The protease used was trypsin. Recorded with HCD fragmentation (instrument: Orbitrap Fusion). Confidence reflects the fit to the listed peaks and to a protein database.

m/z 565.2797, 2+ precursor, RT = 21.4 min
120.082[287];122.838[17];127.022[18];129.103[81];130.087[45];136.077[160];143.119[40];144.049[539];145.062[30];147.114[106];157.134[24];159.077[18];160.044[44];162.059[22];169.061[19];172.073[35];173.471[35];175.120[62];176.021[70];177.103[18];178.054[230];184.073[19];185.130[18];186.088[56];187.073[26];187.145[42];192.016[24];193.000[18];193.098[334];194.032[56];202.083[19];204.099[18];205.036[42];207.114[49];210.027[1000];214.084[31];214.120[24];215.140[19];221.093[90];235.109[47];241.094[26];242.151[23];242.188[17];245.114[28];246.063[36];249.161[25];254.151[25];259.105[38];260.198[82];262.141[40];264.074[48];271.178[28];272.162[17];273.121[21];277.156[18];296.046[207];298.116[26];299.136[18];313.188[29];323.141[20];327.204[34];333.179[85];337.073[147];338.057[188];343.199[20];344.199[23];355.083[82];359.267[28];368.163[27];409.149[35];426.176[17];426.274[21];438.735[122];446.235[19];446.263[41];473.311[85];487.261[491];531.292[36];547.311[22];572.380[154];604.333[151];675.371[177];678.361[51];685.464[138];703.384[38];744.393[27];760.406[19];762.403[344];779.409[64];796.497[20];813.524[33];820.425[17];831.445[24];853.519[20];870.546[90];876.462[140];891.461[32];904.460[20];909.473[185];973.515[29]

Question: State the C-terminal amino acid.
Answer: Lysine, symbol K.

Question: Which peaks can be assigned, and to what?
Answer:
* 120.082 = immonium F
* 129.103 = y(1)-H2O
* 130.087 = y(1)-NH3
* 136.077 = immonium Y
* 147.114 = y(1)
* 193.098 = a(2)
* 221.093 = b(2)
* 245.114 = y(2)-NH3
* 254.151 = internal GTI-H2O
* 262.141 = y(2)
* 272.162 = internal GTI
* 333.179 = y(3)
* 343.199 = internal AGTI
* 368.163 = b(3)
* 446.235 = y(9)-H2O++
* 446.263 = y(4)
* 547.311 = y(5)
* 604.333 = y(6)
* 675.371 = y(7)
* 744.393 = y(8)-H2O
* 762.403 = y(8)
* 891.461 = y(9)-H2O
* 909.473 = y(9)

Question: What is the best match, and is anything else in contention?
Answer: {"GYFSAGTIADK": "99%"}

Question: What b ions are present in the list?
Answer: b2 and b3.